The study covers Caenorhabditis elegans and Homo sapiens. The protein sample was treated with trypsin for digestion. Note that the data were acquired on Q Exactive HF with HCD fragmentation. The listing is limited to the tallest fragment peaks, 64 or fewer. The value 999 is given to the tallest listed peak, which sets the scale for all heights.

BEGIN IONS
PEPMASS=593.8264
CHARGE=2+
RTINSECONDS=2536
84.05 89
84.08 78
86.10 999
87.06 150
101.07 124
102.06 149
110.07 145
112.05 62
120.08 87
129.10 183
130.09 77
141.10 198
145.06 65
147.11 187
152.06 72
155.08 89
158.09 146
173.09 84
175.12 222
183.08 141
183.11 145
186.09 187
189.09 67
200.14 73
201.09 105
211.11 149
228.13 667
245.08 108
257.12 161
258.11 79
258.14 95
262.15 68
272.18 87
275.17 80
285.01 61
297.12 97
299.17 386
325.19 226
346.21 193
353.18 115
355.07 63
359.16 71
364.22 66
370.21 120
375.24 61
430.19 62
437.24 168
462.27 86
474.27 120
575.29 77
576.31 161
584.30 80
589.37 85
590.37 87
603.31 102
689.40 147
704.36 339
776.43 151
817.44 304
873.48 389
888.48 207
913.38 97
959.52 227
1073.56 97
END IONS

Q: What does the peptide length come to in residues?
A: The peptide has 11 residues.

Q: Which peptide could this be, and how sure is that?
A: INAALTEQAQK (confidence 0.99)

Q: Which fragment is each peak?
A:
147.11 y1
275.17 y2
346.21 y3
474.27 y4
603.31 y5
704.36 y6
817.44 y7
888.48 y8
959.52 y9
1073.56 y10
228.13 b2
299.17 b3
370.21 b4
129.10 y1-H2O
130.09 y1-NH3
258.14 y2-NH3
211.11 b2-NH3
353.18 b4-NH3
200.14 a2
158.09 int NA-CO
186.09 int NA
257.12 int NAA
258.11 int EQ
359.16 int TEQ
84.05 immonium E-H2O
84.08 immonium K-NH3
86.10 immonium L/I
87.06 immonium N
101.07 immonium Q
102.06 immonium E
Probably co-isolated: EANPSLNTVSR (2+, m/z 594.31): y1 175.12, b2 201.09, y2 262.15, y4 462.27, y5 576.31, y7 776.43, y8 873.48